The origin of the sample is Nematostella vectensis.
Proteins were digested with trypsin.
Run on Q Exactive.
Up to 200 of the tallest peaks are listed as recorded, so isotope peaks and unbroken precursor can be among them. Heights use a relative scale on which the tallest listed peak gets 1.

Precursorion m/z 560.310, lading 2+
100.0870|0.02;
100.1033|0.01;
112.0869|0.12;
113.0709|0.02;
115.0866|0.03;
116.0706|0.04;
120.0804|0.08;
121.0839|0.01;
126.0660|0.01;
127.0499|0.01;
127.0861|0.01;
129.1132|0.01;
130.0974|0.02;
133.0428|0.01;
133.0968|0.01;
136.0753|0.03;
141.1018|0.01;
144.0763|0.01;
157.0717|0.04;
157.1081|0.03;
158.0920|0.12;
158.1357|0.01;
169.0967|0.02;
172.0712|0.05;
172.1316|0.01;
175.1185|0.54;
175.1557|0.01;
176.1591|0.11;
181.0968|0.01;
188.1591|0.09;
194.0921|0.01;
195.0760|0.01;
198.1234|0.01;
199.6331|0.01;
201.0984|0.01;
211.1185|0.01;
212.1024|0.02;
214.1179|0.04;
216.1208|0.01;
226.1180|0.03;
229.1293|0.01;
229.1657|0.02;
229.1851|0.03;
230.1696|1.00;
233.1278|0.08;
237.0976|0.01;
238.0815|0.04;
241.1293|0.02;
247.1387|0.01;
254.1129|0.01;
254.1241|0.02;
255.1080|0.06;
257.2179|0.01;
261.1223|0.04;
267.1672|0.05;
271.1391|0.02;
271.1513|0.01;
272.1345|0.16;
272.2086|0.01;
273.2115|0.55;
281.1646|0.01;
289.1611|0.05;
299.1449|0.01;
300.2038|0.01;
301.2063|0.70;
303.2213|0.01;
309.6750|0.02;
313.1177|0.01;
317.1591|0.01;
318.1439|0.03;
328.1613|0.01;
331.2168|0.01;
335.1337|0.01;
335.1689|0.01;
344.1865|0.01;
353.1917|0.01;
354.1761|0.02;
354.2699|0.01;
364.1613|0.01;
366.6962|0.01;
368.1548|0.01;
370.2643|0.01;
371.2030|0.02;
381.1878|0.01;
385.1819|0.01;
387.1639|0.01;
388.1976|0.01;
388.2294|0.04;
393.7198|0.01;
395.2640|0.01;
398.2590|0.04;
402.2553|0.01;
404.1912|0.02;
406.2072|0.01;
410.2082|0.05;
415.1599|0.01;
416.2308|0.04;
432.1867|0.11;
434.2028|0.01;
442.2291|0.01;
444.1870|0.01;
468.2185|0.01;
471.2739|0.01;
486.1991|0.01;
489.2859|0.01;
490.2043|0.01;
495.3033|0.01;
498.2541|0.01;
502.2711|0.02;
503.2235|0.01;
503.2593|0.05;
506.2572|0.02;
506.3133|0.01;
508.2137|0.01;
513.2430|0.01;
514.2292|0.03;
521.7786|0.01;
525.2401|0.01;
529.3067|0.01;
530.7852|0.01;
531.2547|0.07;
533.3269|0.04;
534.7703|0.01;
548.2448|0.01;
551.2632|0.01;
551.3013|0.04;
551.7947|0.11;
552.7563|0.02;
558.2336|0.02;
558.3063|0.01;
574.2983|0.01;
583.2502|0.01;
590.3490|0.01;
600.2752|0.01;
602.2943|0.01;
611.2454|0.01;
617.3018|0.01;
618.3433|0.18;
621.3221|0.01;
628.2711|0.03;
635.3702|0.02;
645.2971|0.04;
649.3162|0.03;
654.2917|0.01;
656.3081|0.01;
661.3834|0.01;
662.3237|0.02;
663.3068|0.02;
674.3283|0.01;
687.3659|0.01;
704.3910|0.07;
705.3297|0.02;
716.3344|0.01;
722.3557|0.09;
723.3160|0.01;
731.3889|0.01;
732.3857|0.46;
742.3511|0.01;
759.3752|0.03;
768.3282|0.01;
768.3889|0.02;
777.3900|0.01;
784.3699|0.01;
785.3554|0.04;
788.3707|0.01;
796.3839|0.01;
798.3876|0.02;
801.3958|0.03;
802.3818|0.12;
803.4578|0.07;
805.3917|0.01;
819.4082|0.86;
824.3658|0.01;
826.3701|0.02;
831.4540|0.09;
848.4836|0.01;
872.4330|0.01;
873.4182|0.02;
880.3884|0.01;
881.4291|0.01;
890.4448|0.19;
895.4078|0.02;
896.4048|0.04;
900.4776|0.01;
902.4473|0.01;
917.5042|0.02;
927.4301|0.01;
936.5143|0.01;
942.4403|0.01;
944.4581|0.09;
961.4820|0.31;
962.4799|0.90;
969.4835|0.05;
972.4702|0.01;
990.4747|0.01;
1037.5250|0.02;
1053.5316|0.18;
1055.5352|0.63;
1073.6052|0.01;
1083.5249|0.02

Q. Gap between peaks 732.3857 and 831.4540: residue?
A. Gap 99.0683: valine (V), residue mass 99.0684.

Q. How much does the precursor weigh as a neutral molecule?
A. It comes to 1118.605 Da, via (m/z − 1.00728) × 2.

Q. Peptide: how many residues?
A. Residues: 8.

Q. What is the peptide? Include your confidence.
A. (+229.16)-APYGNVNR
Certainty: high, 99%

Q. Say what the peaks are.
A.
112.09: imm. R-NH3
129.11: imm. R
136.08: imm. Y
144.08: int. GN-CO
157.11: y1-H2O
158.09: y1-NH3
172.07: int. GN
175.12: y1
214.12: int. NV
230.17: intact tag
233.13: int. PY-CO
261.12: int. PY
271.14: int. GNV
271.15: y2-H2O
272.13: y2-NH3
273.21: a1
289.16: y2
301.21: b1
318.14: int. PYG
328.16: int. NVN
335.13: int. YGN
370.26: a2
371.20: y3-NH3
385.18: int. GNVN
388.23: y3
398.26: b2
410.21: y7²⁺
432.19: int. PYGN
434.20: int. YGNV
502.27: y4
531.25: int. PYGNV
533.33: a3
551.30: precursor-H2O²⁺
551.79: precursor-NH3²⁺
590.35: a4
618.34: b4
645.30: int. PYGNVN
704.39: a5
705.33: y6-NH3
722.36: y6
732.39: b5
802.38: y7-NH3
803.46: a6
819.41: y7
831.45: b6

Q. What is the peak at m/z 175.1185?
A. Peak m/z 175.1185 -> y1: the last residue (R), charge 1+.

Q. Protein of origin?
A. Elongation factor 1-gamma (NEMVEDRAFT_v1g178546, A7RIW1), residues 178 to 185.